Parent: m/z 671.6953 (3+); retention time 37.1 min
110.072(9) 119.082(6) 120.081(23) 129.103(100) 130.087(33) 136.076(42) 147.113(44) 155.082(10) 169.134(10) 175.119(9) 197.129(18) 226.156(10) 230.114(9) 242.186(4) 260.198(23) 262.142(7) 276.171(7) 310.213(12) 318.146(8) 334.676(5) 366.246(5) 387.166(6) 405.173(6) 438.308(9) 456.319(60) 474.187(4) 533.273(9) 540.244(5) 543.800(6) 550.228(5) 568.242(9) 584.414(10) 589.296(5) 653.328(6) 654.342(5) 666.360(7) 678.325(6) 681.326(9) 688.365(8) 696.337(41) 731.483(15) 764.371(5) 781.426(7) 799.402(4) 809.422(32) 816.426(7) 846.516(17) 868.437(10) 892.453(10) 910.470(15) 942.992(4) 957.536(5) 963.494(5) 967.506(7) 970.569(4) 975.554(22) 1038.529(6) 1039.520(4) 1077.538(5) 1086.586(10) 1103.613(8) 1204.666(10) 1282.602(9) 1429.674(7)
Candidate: KPGYSYLTQEDFKPVLK
How sure: near certain, 99%
Explained intensity: 84%
Cleavages seen: 13 of 16
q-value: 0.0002
Stretches of unproven order: G3-S5, P14-V15
Assigned peaks: {"y1": 147.113, "y2": 260.198, "y4": 456.319, "y5": 584.414, "y6": 731.483, "y6++": 366.246, "y7": 846.516, "y8": 975.554, "y9": 1103.613, "y10": 1204.666, "y16++": 942.992, "b2": 226.156, "b5": 533.273, "b6": 696.337, "b7": 809.422, "b8": 910.470, "b9": 1038.529, "b11": 1282.602, "b12": 1429.674, "y1-H2O": 129.103, "y1-NH3": 130.087, "y2-H2O": 242.186, "y4-H2O": 438.308, "y8-H2O": 957.536, "y9-NH3": 1086.586, "y9-NH3++": 543.800, "b6-H2O": 678.325, "b8-H2O": 892.453, "b15-H2O++": 868.437, "a7": 781.426, "internal-PG": 155.082, "internal-PV-CO": 169.134, "internal-PV": 197.129, "internal-TQ": 230.114, "internal-FK": 276.171, "internal-PVL": 310.213, "internal-PGY": 318.146, "internal-TQED": 474.187, "internal-PGYSY": 568.242, "internal-PGYSYL": 681.326, "F immonium": 120.081, "Y immonium": 136.076}

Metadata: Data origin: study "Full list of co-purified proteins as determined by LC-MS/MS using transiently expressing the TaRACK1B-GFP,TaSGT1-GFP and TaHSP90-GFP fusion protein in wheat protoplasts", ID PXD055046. Taxonomy: Triticum aestivum. GFP-tagged wheat proteins TaRACK1B, TaSGT1 and TaHSP90 were transiently expressed in wheat protoplasts and immunoprecipitated to identify their co-purifying interacting proteins by LC-MS/MS. Each run holds the pull-down of one bait protein. Protoplasts harvested 16 h after transfection, lysed, immunoprecipitated on beads, glycine elution; SDS lysis, overnight trypsin digestion, C18 desalting; nanoLC (Easy nLC) Q Exactive LC-MS/MS, data-dependent acquisition. Conditions of this sample: material: protoplasts; genotype: transient expression of TaSGT1-GFP; treatment: bait TaSGT1-GFP; time: 16 h after transfection; extract: immunoprecipitation eluate. The sample was digested using trypsin. Fragmentation | HCD.